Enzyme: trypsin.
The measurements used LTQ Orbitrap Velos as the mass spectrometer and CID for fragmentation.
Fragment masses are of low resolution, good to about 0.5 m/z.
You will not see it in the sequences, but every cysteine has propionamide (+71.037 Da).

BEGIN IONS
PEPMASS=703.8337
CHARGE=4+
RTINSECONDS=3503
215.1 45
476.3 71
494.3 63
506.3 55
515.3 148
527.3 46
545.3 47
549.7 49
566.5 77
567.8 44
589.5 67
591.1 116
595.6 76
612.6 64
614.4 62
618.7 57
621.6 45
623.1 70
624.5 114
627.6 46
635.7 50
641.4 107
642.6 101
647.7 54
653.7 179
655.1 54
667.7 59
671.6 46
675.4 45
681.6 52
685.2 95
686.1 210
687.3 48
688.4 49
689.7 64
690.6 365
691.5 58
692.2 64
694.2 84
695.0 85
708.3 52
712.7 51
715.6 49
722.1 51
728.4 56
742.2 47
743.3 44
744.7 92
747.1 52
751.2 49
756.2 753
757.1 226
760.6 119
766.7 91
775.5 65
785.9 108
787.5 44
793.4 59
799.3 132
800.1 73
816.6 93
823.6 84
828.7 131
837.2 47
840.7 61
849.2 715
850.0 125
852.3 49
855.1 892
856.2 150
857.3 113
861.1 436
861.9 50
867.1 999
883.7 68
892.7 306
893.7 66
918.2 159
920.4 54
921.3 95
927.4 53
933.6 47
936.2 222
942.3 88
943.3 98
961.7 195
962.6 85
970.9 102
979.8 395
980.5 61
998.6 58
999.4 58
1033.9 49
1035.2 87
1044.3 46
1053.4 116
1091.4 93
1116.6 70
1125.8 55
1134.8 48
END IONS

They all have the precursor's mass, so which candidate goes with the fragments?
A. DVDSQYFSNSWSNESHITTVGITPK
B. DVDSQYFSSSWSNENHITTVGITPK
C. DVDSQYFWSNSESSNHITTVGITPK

B, namely DVDSQYFSSSWSNENHITTVGITPK. Match counts for b and y ions: 22 for A, 29 for B and 21 for C.

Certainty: 99%
Annotation: {"b(2)": 215.1, "y(5)": 515.3, "b(5)": 545.3, "y(11)^2": 591.1, "y(6)": 614.4, "y(17)^3": 624.5, "y(18)^3": 653.7, "b(6)": 708.3, "y(7)": 715.6, "y(14)^2": 756.2, "y(8)": 816.6, "y(22)^3": 828.7, "y(15)^2": 849.2, "b(7)": 855.1, "b(7) isotope": 856.2, "y(23)^3": 867.1, "y(16)^2": 892.7, "y(17)^2": 936.2, "b(8) or b(16)^2": 942.3, "y(18)^2": 979.8, "y(19)^2": 1053.4}